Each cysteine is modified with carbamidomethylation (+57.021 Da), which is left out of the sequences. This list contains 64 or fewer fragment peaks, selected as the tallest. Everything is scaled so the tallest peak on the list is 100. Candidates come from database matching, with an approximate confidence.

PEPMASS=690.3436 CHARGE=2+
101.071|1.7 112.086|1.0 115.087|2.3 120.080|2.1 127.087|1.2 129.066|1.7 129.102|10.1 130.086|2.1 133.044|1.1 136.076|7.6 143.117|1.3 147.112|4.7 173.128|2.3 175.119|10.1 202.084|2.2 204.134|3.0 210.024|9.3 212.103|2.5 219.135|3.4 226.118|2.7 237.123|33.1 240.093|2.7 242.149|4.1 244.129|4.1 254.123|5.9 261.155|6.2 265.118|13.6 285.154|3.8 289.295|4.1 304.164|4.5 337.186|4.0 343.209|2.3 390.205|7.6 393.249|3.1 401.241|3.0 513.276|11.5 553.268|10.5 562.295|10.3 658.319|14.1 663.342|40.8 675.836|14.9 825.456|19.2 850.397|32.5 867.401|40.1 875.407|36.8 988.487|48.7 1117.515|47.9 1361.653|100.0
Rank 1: NRIEQWYQSR
Posterior probability: 90%
Close rivals: nothing close
Explained intensity: 16% | Cleavages seen: 4 of 9 | Source protein: Bacterial surface antigen (D15) domain-containing protein (CHLRE_03g175200v5, A8IE32) | Species: Chlamydomonas reinhardtii | Measured neutral mass: 1378.673 Da | Order not fixed by the main ion series: N1-E4, Q5-W6, Q8-S9
Identified fragments:
175.119 y1
390.205 y3
553.268 y4
867.401 y6
513.276 b4
254.123 b2-NH3
101.071 immonium Q
112.086 immonium R-NH3
136.076 immonium Y

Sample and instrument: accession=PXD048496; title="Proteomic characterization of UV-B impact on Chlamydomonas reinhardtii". This one is from Chlamydomonas reinhardtii. Sample conditions: material: cells, membrane-enriched pellet; treatment: UV-B; time: 16 h; medium: High Salt Medium. The digest was prepared with trypsin. The mass spectrometer used for acquisition was Q Exactive HF.